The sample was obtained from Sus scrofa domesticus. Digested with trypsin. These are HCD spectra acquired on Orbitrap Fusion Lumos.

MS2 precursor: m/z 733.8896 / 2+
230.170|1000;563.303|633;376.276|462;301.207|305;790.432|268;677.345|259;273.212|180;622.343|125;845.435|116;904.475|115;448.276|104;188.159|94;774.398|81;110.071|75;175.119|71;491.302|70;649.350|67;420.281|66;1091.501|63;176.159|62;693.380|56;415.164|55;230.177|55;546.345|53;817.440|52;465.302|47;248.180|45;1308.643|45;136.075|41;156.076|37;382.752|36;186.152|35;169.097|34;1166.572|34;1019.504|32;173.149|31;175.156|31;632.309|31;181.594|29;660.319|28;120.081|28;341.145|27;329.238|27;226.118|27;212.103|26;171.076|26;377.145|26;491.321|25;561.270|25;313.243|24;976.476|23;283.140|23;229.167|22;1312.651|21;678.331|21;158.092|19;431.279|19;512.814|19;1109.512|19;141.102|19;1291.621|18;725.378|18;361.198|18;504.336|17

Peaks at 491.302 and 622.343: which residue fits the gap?
The step is 131.041; methionine (M) has residue mass 131.040 and matches it.

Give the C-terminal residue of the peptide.
K, that is, lysine.

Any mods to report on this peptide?
Yes, record a TMT 6/10/11-plex tag on the N-terminus and a TMT 6/10/11-plex tag on K9.

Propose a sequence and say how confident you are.
(+229.16)-AFDNPAMDK(+229.16) [99%]

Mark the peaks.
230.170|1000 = whole tag;563.303|633 = b3;376.276|462 = y1;301.207|305 = b1;790.432|268 = y5;677.345|259 = b4;273.212|180 = a1;622.343|125 = y3;845.435|116 = b6;904.475|115 = y6;448.276|104 = b2;188.159|94 = none;774.398|81 = b5;110.071|75 = none;175.119|71 = none;491.302|70 = y2;649.350|67 = a4;420.281|66 = a2;1091.501|63 = b8;176.159|62 = none;693.380|56 = y4;415.164|55 = int PAMD;230.177|55 = none;546.345|53 = none;817.440|52 = a6;465.302|47 = none;248.180|45 = none;1308.643|45 = none;136.075|41 = none;156.076|37 = none;382.752|36 = none;186.152|35 = none;169.097|34 = int PA;1166.572|34 = y8;1019.504|32 = y7;173.149|31 = none;175.156|31 = none;632.309|31 = none;181.594|29 = none;660.319|28 = b4-NH3;120.081|28 = Imm-F;341.145|27 = none;329.238|27 = none;226.118|27 = none;212.103|26 = int NP;171.076|26 = none;377.145|26 = int FDN;491.321|25 = none;561.270|25 = none;313.243|24 = none;976.476|23 = b7;283.140|23 = int NPA;229.167|22 = none;1312.651|21 = none;678.331|21 = none;158.092|19 = none;431.279|19 = none;512.814|19 = none;1109.512|19 = none;141.102|19 = int PA-CO;1291.621|18 = none;725.378|18 = precursor-NH3(2+);361.198|18 = none;504.336|17 = none

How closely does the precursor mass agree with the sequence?
We calculate m/z 733.8893, so the error is +0.4 ppm.

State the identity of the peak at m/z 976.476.
The peak at m/z 976.476 belongs to b7, i.e. the first 7 residues (AFDNPAM), charge 1+.

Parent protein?
Sodium-dependent phosphate transport protein 2B (A0A8D1W0N8), residues 645 to 653; it is shared, with other genes numbering 6.

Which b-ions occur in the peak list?
b1, b2, b3, b4, b5, b6, b7 and b8.